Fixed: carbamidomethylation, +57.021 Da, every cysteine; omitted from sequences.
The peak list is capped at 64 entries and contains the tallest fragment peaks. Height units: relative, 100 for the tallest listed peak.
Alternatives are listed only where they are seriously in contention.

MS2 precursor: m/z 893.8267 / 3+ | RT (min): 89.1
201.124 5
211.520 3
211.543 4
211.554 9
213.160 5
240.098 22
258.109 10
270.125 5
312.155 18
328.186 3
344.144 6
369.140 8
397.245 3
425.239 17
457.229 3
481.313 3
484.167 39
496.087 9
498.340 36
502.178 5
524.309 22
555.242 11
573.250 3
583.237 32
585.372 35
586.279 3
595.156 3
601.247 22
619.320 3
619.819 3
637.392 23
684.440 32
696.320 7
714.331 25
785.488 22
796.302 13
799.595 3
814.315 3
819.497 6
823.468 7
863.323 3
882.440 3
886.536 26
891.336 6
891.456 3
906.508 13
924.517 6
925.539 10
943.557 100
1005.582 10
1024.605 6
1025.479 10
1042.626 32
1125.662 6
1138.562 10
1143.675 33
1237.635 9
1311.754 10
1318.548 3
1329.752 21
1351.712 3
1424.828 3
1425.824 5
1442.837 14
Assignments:
y4: 498.340
y5: 585.372
y6: 684.440
y7: 785.488
y8: 886.536
y9: 943.557
y10: 1042.626
y11: 1143.675
y12: 1329.752
y13: 1442.837
b2: 258.109
b4: 502.178
b5: 601.247
b6: 714.331
b9: 1025.479
b10: 1138.562
b11: 1237.635
y4-NH3: 481.313
y9-H2O: 925.539
y11-H2O: 1125.662
y12-H2O: 1311.754
y13-H2O: 1424.828
b2-H2O: 240.098
b3-H2O: 369.140
b4-H2O: 484.167
b5-H2O: 583.237
b6-H2O: 696.320
a5: 573.250
internal TV: 201.124
internal VI: 213.160
internal PVD: 312.155
internal DVI: 328.186
internal EDV: 344.144
internal VSPL: 397.245
internal DVIP: 425.239
internal EDVI: 457.229
internal PVDLV: 524.309
internal PVDLVL: 637.392
y13-H2O isotope: 1425.824
Shortlist: {"EQEDVIPVDLVLWTVGTTVSPLIR": "99%"}
Modifications: none; Calculated mass: 2678.4531 Da; Bond coverage: 16 of 23; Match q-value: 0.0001; Source protein: Demethylphylloquinone reductase NdbB (ndbB, P73735); Location: 239-262; Precursor neutral mass: 2678.458 Da

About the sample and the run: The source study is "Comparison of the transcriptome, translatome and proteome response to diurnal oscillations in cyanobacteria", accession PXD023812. Material from Synechocystis sp. PCC 6803 substr. GT-I was analysed. Conditions of this sample: strain: PCC 6803 substrain GT-I; material: cells; medium: BG-11; setting: turbidostat photobioreactor, artificial day-night light regime, 7% CO2. Proteolysis: trypsin. Which instrument and fragmentation? Q Exactive HF and HCD.